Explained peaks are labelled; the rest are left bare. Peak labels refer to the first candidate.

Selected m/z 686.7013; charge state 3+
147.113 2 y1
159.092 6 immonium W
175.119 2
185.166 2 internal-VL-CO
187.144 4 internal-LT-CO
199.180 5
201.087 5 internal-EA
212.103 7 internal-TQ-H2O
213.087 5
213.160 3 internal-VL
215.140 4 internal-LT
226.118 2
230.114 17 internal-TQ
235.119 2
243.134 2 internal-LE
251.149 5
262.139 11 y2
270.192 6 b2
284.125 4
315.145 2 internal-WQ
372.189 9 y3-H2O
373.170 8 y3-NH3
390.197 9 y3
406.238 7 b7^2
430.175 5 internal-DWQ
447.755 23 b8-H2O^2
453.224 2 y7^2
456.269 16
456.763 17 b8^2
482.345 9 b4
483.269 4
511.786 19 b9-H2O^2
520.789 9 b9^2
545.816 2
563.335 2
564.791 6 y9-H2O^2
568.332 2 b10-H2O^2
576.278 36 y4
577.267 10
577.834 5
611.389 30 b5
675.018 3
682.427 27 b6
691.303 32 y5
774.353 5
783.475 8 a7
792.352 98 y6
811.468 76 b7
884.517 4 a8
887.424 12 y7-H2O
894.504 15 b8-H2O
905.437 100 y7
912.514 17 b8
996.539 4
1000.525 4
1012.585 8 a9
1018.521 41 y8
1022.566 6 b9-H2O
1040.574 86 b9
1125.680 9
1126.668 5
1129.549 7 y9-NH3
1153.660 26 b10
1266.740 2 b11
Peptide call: LRVLEAETQILTDWQDK
Match probability: 99%
Other contenders: none close
Modified residues: none
Calculated monoisotopic mass: 2057.0793 Da
Precursor error: +1.3 ppm
Share of listed intensity explained: 90%
Cleavages seen: 14 of 16
Source protein: Transcriptional adapter 3 (TADA3, O75528)
Position in protein: 61-77
Taxon: Homo sapiens
Observed mass: 2057.082 Da

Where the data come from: The sample derives from Homo sapiens. Cleavage enzyme: trypsin. Fragmentation type: HCD.